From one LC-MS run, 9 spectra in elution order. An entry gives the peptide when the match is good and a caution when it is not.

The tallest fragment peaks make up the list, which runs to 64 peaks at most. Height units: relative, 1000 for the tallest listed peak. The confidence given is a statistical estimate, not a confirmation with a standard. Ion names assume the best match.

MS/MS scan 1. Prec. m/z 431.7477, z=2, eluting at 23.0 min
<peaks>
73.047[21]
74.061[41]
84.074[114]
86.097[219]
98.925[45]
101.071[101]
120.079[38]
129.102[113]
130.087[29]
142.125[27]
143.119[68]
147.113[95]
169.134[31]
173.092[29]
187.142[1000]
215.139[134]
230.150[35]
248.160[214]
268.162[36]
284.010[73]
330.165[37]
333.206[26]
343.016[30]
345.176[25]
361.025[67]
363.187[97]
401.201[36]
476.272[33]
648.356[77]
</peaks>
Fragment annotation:
m/z 74.061: a1
m/z 86.097: imm. L/I
m/z 129.102: y1-H2O
m/z 130.087: y1-NH3
m/z 147.113: y1
m/z 173.092: internal AT
m/z 187.142: a2
m/z 215.139: b2
m/z 230.150: y2-H2O
m/z 248.160: y2
m/z 268.162: b3-H2O
m/z 330.165: internal TID
m/z 345.176: y3-H2O
m/z 363.187: y3
m/z 401.201: internal ATID
m/z 476.272: y4
m/z 648.356: y6
ID: TLATIDTK
Chance of being right: 99%

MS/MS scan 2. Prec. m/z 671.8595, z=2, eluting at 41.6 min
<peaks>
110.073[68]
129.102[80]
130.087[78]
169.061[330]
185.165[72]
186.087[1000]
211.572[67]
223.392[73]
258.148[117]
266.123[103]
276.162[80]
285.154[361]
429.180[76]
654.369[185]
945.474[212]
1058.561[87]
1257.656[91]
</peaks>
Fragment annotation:
m/z 110.073: imm. H
m/z 129.102: y1-H2O
m/z 130.087: y1-NH3
m/z 169.061: b2-NH3
m/z 186.087: b2
m/z 258.148: y2-H2O
m/z 266.123: internal QH
m/z 285.154: b3
m/z 654.369: y5
m/z 945.474: y7
m/z 1058.561: y8
ID: GQVIYQHQIEK
Chance of being right: 90%

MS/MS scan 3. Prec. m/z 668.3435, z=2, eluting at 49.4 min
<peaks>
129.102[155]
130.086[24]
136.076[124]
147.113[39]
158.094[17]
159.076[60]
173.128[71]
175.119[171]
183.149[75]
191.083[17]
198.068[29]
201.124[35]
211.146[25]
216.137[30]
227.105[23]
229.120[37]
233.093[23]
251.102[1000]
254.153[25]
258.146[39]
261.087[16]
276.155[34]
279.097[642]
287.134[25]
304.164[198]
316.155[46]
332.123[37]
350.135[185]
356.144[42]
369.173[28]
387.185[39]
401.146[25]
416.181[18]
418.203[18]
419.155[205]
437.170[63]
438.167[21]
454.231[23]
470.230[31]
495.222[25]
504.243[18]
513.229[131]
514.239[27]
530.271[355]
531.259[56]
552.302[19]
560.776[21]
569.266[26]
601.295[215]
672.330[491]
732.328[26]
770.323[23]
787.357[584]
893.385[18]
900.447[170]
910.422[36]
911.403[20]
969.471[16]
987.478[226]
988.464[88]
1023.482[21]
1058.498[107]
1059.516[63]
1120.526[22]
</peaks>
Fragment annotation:
m/z 129.102: y1-H2O
m/z 130.086: y1-NH3
m/z 136.076: imm. Y
m/z 147.113: y1
m/z 216.137: b2
m/z 258.146: y2-H2O
m/z 276.155: y2
m/z 552.302: y4
m/z 560.776: y9^2
m/z 893.385: y7-NH3
m/z 910.422: y7
m/z 1023.482: y8
ID: KSPIQDDYIEK
Chance of being right: 90%
Apparently also in the isolation window: DYASIDAAPEER/2 at m/z 668.80, with y1 175.119, b2 279.097, y2 304.164, b3 350.135, b4 437.170, y5 601.295, y6 672.330, y7 787.357, y8 900.447, y9 987.478

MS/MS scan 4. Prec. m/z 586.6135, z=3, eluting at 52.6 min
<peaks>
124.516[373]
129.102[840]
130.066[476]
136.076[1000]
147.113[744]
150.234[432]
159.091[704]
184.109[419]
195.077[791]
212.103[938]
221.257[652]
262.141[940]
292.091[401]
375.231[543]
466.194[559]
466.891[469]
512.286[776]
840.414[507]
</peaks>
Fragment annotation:
m/z 129.102: y1-H2O
m/z 136.076: imm. Y
m/z 147.113: y1
m/z 159.091: imm. W
m/z 184.109: a2
m/z 195.077: b2-NH3
m/z 212.103: b2
m/z 262.141: y2
m/z 375.231: y3
m/z 512.286: y4
m/z 840.414: y7
ID: NPNYWDKDNVHIDK
Chance of being right: 90%

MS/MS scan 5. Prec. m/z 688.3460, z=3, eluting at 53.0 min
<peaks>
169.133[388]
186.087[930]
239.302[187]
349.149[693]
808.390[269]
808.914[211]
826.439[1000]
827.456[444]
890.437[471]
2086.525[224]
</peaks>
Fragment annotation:
m/z 186.087: b2
m/z 349.149: b3
m/z 826.439: y7-CH4SO
m/z 890.437: y7
ID: ANYVPVGTDQKPM(ox)IEQTR
Chance of being right: 60%

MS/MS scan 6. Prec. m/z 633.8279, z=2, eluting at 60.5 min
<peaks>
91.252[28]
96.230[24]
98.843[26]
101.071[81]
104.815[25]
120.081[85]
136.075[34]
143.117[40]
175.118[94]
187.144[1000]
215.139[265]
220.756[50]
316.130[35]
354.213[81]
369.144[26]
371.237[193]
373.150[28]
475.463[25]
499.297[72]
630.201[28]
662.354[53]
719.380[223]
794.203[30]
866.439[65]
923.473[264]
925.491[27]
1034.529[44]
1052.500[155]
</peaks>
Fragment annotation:
m/z 101.071: imm. Q
m/z 120.081: imm. F
m/z 136.075: imm. Y
m/z 175.118: y1
m/z 187.144: a2
m/z 215.139: b2
m/z 354.213: y3-NH3
m/z 371.237: y3
m/z 499.297: y4
m/z 662.354: y5
m/z 719.380: y6
m/z 866.439: y7
m/z 923.473: y8
m/z 1052.500: y9
ID: TLEGFGYQPVR
Chance of being right: 99%

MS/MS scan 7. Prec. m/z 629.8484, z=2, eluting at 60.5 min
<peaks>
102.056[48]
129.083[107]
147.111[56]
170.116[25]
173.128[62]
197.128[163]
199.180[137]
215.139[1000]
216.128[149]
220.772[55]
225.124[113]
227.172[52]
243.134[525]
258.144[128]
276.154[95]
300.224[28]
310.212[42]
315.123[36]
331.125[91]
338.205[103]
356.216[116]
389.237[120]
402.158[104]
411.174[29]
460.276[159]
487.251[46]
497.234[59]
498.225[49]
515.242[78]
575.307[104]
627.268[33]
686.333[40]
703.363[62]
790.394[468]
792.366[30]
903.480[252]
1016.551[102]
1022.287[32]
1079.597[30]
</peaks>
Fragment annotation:
m/z 102.056: a1
m/z 147.111: y1
m/z 215.139: a2
m/z 225.124: b2-H2O
m/z 243.134: b2
m/z 258.144: y2-H2O
m/z 276.154: y2
m/z 331.125: internal SQD
m/z 338.205: b3-H2O
m/z 356.216: b3
m/z 389.237: y3
m/z 402.158: internal SQDA
m/z 460.276: y4
m/z 575.307: y5
m/z 686.333: y6-NH3
m/z 703.363: y6
m/z 790.394: y7
m/z 903.480: y8
m/z 1016.551: y9
ID: EIILSQDALEK
Chance of being right: 99%

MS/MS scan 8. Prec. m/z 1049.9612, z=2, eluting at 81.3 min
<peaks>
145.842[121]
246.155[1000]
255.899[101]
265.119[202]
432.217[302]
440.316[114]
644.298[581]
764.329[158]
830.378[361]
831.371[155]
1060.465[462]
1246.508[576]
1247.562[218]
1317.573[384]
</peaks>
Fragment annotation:
m/z 246.155: y2
m/z 265.119: a2
m/z 432.217: y4
m/z 644.298: y6
m/z 764.329: b6-H2O
m/z 830.378: y7
m/z 1060.465: y9
m/z 1317.573: y11
ID: EYFDNLAWTEWPDADAR
Chance of being right: 90%

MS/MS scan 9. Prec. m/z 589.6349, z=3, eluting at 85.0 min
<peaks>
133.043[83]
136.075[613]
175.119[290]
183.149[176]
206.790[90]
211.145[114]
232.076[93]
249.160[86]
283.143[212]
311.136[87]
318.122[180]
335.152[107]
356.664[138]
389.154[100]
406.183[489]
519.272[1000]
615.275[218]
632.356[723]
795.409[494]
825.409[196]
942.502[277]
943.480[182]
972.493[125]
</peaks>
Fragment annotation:
m/z 133.043: imm. C(cam)
m/z 136.075: imm. Y
m/z 175.119: y1
m/z 183.149: internal PI-CO
m/z 211.145: internal PI
m/z 232.076: internal AC(cam)
m/z 283.143: b3-NH3
m/z 318.122: y2-NH3
m/z 335.152: y2
m/z 356.664: b7^2
m/z 389.154: y3-NH3
m/z 406.183: y3
m/z 519.272: y4
m/z 615.275: b6
m/z 632.356: y5
m/z 795.409: y6
m/z 825.409: b8
m/z 942.502: y7
m/z 972.493: b9
ID: GNKDEAPIFYILAC(cam)R
Chance of being right: 99%

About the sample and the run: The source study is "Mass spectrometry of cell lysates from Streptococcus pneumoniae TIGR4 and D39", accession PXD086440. Species in the dataset: Streptococcus pneumoniae TIGR4 and Streptococcus pneumoniae D39. Sample details: strain: D39; genotype: wild type; material: cell lysate; extract: size-exclusion fractions 4-5, >10 kDa, SDS-PAGE band. Enzymatic digestion was performed using trypsin. MS/MS acquired on Q Exactive HF.